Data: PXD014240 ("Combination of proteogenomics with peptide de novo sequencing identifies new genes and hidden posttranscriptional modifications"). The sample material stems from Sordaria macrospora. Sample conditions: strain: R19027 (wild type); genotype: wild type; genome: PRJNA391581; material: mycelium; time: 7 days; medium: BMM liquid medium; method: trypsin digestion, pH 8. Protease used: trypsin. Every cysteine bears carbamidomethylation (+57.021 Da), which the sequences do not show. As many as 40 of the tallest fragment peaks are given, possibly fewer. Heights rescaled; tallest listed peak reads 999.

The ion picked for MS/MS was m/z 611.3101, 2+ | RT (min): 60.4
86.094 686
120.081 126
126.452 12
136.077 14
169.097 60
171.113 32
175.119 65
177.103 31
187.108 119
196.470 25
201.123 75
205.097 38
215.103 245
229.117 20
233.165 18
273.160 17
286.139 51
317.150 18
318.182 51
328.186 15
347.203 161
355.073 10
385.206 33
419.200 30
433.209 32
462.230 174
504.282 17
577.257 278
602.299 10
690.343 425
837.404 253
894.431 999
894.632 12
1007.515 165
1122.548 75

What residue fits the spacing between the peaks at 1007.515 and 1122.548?
Difference 115.033, in line with aspartate (D) (residue mass 115.027).

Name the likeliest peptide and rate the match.
VDIGFLDDTAR
Conf.: near certain
Also possible: none close

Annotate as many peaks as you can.
y1: 175.119
y3: 347.203
y4: 462.230
y5: 577.257
y6: 690.343
y7: 837.404
y8: 894.431
y9: 1007.515
y10: 1122.548
b2: 215.103
b3: 328.186
b4: 385.206
a2: 187.108
parent-H2O²⁺: 602.299
internal IG: 171.113
internal GF-CO: 177.103
internal DI-CO: 201.123
internal GF: 205.097
internal DI: 229.117
internal DIG: 286.139
internal IGF: 318.182
internal DIGF: 433.209
immonium L/I: 86.094
immonium F: 120.081

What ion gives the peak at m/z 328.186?
Assignment for m/z 328.186: b3, i.e. the first 3 residues (VDI), charge 1+.